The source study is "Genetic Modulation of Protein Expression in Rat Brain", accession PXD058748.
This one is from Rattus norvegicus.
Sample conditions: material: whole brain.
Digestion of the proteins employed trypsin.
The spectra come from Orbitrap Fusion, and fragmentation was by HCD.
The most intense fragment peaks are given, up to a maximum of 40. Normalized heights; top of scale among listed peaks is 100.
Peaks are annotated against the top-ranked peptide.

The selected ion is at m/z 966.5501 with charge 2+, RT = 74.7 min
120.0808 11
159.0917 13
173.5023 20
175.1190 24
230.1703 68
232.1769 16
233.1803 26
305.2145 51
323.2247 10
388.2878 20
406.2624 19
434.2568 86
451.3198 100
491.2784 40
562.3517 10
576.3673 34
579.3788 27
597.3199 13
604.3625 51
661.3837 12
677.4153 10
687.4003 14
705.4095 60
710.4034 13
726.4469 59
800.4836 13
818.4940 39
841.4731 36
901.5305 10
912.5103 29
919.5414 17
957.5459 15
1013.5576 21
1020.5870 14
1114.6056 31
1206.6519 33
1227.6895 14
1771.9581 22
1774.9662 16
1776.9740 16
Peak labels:
451.3198: y1
579.3788: y2
726.4469: y3
841.4731: y4
912.5103: y5
1013.5576: y6
1114.6056: y7
1227.6895: y8
434.2568: b1
491.2784: b2
604.3625: b3
705.4095: b4
818.4940: b5
919.5414: b6
1020.5870: b7
1206.6519: b9
562.3517: y2-NH3
687.4003: b4-H2O
800.4836: b5-H2O
901.5305: b6-H2O
406.2624: a1
576.3673: a3
677.4153: a4
957.5459: precursor-H2O++
120.0808: Imm-F
305.2145: cleaved tag
First choice: (+304.21)-EGLTLTTADFQK(+304.21)
Confidence in the match: 99%
Could also be: none close
PTMs: a TMTpro tag on the N-terminus and a TMTpro tag on K12
Chemical formula: C74[13C]14H144N16[15N]4O27
Theoretical neutral mass: 1931.0861 Da
Error: -0.2 ppm
Bond coverage: 11 of 11
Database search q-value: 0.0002
Source protein: Peroxisomal ATPase PEX1 (Pex1, D3ZZB2)